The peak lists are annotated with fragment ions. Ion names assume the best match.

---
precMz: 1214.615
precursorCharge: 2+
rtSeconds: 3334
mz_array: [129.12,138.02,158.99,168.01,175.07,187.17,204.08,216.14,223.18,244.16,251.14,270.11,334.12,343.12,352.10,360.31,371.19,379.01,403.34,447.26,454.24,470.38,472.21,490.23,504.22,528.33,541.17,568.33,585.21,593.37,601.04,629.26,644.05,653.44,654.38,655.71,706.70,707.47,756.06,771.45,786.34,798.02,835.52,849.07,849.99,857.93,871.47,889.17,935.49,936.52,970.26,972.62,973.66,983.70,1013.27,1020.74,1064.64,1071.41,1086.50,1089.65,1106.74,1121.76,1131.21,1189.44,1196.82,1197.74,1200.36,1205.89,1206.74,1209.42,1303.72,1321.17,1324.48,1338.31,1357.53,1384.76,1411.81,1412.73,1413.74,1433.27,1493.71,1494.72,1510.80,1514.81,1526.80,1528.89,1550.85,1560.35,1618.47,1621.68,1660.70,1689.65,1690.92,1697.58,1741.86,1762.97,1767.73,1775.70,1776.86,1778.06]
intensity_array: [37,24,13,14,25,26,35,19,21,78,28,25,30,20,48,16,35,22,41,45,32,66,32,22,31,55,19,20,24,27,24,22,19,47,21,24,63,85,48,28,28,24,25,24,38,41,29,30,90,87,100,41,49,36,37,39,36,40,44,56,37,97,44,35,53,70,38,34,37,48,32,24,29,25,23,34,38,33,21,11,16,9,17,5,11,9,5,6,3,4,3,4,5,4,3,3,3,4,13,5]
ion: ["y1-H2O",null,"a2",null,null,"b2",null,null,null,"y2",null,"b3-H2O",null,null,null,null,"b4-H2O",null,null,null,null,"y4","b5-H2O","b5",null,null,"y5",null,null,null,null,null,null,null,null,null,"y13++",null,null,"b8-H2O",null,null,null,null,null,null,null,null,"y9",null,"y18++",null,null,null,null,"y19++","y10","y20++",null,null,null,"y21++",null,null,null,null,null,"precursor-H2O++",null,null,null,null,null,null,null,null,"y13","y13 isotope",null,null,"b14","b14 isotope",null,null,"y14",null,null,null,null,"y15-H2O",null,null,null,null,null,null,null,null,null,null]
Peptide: ADTTTPTTIDPIHEPPSLAPEPK
Assignment confidence: 0.99
Elemental formula: C107H170N26O38; Explained intensity: 32%; Bond coverage: 11 of 22; From protein: Bromodomain-containing protein 4 (Brd4, Q9ESU6); Location: 293-315; Protein's organism: Mus musculus; Observed mass: 2427.215 Da; Residues whose order the peaks leave open: A1-D2, P6-I9, P11-H13, P15-L18, P20-E21, P22-K23

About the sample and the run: The sample originates from Mus musculus. Experimental condition: strain: TX1072 female embryonic stem cell line or derived clone; material: embryonic stem cell nuclear extract; extract: anti-FLAG immunoprecipitation, on-bead digest. The proteins underwent trypsin digestion. Tandem mass spectra were obtained on Orbitrap Fusion by means of HCD fragmentation. The fragment scans are low resolution (about ±0.5 m/z).